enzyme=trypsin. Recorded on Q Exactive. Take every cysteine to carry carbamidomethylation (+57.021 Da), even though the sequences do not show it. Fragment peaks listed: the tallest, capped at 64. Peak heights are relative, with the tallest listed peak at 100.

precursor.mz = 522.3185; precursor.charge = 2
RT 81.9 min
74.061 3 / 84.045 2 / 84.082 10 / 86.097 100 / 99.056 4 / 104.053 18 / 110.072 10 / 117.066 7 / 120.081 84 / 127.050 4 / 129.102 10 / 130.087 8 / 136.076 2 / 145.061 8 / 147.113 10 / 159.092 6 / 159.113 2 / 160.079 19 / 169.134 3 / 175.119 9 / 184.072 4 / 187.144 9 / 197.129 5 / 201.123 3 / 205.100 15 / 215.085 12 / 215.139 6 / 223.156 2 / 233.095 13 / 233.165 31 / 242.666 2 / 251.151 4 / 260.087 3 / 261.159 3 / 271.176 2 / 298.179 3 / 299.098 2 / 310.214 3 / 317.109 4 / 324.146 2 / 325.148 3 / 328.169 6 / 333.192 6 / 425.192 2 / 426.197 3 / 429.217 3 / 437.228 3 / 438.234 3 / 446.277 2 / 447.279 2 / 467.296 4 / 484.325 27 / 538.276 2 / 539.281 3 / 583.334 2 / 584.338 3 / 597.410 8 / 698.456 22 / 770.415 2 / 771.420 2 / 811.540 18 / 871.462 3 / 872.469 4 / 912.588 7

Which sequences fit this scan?
MTLTLPVLR
Estimated confidence: high, 99%

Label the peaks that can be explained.
175.119 is y1, 484.325 is y4, 242.666 is y4 2+, 597.410 is y5, 698.456 is y6, 811.540 is y7, 912.588 is y8, 233.095 is b2, 271.176 is y2-NH3, 467.296 is y4-NH3, 215.085 is b2-H2O, 328.169 is b3-H2O, 429.217 is b4-H2O, 205.100 is a2, 169.134 is int. PV-CO, 187.144 is int. TL-CO, 197.129 is int. PV, 215.139 is int. TL, 310.214 is int. LPV, 74.061 is immonium T, 86.097 is immonium L/I, 104.053 is immonium M

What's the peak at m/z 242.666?
At m/z 242.666 the ion is y4 2+, which denotes the last 4 residues (PVLR), charge 2+.